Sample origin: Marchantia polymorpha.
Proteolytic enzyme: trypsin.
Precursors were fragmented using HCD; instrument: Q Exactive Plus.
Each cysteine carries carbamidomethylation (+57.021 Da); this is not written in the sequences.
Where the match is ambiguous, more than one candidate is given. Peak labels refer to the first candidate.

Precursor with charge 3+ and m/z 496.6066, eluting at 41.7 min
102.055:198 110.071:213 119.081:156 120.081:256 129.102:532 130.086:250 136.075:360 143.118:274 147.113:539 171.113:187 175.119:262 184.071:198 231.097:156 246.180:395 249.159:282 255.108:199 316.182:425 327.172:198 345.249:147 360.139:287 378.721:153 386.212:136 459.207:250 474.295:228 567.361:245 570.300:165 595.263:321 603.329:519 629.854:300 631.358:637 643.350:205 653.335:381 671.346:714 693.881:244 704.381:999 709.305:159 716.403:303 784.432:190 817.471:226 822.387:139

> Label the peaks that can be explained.
102.055,immonium E
129.102,y1-H2O+
130.086,y1-NH3+
147.113,y1+
231.097,int. TE
246.180,y2+
327.172,b6-H2O++
345.249,y3+
360.139,int. TEE
386.212,b3+
459.207,int. TEEV
474.295,y4+
570.300,b5+
603.329,y5+
629.854,y11++
643.350,a6+
653.335,b6-H2O+
671.346,b6+
693.881,y12++
704.381,y6+
784.432,b7+
817.471,y7+

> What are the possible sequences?
  TQRPSTLTEEVVK (0.99)

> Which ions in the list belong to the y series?
y1, y2, y3, y4, y5, y6, y7, y11 and y12.